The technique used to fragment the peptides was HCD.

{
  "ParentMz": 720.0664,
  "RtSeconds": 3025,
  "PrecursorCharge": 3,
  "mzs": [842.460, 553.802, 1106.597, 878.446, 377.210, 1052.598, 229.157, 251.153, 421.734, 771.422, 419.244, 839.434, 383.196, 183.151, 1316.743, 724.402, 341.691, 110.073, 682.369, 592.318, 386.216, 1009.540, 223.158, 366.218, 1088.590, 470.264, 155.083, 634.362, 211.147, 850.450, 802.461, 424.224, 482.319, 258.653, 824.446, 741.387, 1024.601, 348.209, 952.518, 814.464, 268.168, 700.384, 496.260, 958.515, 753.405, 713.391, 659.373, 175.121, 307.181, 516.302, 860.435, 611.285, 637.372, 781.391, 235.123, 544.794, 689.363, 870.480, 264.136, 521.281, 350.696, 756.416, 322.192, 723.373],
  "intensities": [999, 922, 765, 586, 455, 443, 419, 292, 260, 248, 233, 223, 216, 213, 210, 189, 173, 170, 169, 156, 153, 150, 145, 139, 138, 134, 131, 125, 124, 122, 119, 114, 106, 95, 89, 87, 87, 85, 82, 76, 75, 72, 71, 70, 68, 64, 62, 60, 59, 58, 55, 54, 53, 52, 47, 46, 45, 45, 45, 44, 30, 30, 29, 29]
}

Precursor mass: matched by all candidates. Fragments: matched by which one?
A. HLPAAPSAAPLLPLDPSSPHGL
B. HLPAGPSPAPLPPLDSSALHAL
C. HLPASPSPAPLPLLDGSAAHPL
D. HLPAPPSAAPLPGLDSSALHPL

HLPAPPSAAPLPGLDSSALHPL, candidate D. The matched b and y ions number 4 for A, 4 for B, 6 for C and 25 for D.

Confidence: 99%
Assignments:
| m/z | ion |
|---|---|
| 110.073 | immonium H |
| 155.083 | internal-PG |
| 211.147 | y2-H2O |
| 223.158 | a2 |
| 229.157 | y2 |
| 235.123 | internal-HP |
| 251.153 | b2 |
| 258.653 | b5^2+ |
| 268.168 | internal-LPG |
| 307.181 | b6^2+ |
| 322.192 | internal-ALH |
| 341.691 | b7-H2O^2+ |
| 348.209 | b3 |
| 350.696 | b7^2+ |
| 366.218 | y3 |
| 377.210 | b8-H2O^2+ |
| 383.196 | internal-PGLD |
| 386.216 | b8^2+ |
| 419.244 | b4 |
| 421.734 | b9^2+ |
| 424.224 | internal-PPSAA |
| 470.264 | b10^2+ |
| 516.302 | b5 |
| 544.794 | y11-H2O^2+ |
| 553.802 | y11^2+ |
| 637.372 | y6 |
| 682.369 | b7-H2O |
| 700.384 | b7 |
| 724.402 | y7 |
| 753.405 | b8-H2O |
| 771.422 | b8 |
| 814.464 | a9 |
| 824.446 | b9-H2O |
| 839.434 | y8 |
| 842.460 | b9 |
| 870.480 | y18^2+ |
| 952.518 | y9 |
| 1009.540 | y10 |
| 1024.601 | a11 |
| 1052.598 | b11 |
| 1088.590 | y11-H2O |
| 1106.597 | y11 |
| 1316.743 | y13 |